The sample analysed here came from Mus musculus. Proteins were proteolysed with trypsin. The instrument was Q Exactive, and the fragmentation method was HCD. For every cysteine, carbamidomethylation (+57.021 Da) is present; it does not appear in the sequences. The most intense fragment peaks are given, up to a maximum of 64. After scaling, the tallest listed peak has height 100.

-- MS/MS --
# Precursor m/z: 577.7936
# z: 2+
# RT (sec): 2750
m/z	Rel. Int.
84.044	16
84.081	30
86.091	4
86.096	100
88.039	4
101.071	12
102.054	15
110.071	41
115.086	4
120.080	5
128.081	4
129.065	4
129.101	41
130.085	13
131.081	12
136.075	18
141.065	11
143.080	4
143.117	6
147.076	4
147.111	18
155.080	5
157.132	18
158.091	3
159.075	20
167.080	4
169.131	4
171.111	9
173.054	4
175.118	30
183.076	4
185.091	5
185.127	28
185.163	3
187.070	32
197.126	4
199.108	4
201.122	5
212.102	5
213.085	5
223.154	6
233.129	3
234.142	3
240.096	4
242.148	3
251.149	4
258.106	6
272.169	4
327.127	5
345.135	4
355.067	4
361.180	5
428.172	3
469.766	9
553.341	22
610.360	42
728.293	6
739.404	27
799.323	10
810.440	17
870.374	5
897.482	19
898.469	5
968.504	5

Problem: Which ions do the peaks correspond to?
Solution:
175.118 y1
553.341 y5
610.360 y6
739.404 y7
810.440 y8
968.504 y10
187.070 b2
258.106 b3
345.135 b4
158.091 y1-NH3
240.096 b3-H2O
327.127 b4-H2O
159.075 a2
155.080 int(GP)
157.132 int(LA-CO)
185.127 int(LA)
84.044 immonium E-H2O
86.096 immonium L/I
102.054 immonium E

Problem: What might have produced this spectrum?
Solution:
- GEASAEGPPLAR 0.99

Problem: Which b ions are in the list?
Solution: b2, b3 and b4.

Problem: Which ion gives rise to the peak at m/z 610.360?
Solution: Peak at m/z 610.360, assigned y6: the last 6 residues (GPPLAR), charge 1+.

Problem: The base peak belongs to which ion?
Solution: Identity of m/z 86.096: immonium L/I - the immonium ion of leucine or isoleucine.